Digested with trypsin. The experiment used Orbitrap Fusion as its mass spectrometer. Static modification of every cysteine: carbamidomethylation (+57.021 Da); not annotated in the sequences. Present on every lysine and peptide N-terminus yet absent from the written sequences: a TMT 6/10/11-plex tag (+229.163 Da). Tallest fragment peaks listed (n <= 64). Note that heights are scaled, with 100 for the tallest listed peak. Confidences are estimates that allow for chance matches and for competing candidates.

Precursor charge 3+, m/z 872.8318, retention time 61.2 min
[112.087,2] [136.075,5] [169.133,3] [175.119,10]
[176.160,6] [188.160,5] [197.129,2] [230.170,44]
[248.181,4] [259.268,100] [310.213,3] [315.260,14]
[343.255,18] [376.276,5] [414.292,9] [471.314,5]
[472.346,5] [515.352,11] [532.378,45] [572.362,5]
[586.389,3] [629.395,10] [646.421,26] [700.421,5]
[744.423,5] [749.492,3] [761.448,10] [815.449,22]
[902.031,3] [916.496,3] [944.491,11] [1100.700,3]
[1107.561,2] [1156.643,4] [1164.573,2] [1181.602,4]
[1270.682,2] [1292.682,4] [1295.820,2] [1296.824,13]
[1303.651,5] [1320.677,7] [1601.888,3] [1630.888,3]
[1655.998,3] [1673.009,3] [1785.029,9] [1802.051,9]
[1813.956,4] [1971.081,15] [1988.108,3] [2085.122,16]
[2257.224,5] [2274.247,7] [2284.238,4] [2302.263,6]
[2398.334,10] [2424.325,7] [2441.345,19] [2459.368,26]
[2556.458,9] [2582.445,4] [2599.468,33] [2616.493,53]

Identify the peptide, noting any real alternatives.
LAGTQDQ(+0.98)YGRPVLLLN(+0.98)NKR
Assignment confidence: 85%
Alternatives: LAGTQDQ(+0.98)YGRPVLLLNN(+0.98)KR (10%)

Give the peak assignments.
imm. R-17 (112.087); imm. Y (136.075); internal PV-28 (169.133); y(1) (175.119); internal PV (197.129); intact tag (230.170); internal PVL (310.213); a(1) (315.260); b(1) (343.255); b(2) (414.292); b(3) (471.314); y(2)-17 (515.352); y(2) (532.378); b(4) (572.362); y(3)-17 (629.395); y(3) (646.421); b(5) (700.421); y(4)-17 (744.423); y(4) (761.448); b(6) (815.449); a(7) (916.496); b(7) (944.491); y(7) (1100.700); b(8) (1107.561); b(9) (1164.573); a(10) (1292.682); y(9) (1296.824); b(10)-17 (1303.651); b(10) (1320.677); y(12) (1673.009); y(13)-17 (1785.029); y(13) (1802.051); b(16) (1971.081); b(17) (2085.122); y(18)-17 (2257.224); y(18) (2274.247); precursor (2616.493)

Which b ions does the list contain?
b1, b2, b3, b4, b5, b6, b7, b8, b9, b10, b16 and b17.

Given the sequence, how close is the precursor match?
Expected m/z 872.8340; deviation -2.5 ppm.

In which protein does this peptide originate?
Laccase (lac2, G1E8V8), residues 374 to 392.

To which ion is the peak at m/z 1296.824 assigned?
Peak m/z 1296.824 -> y(9): the last 9 residues (PVLLLNNKR), charge 1+.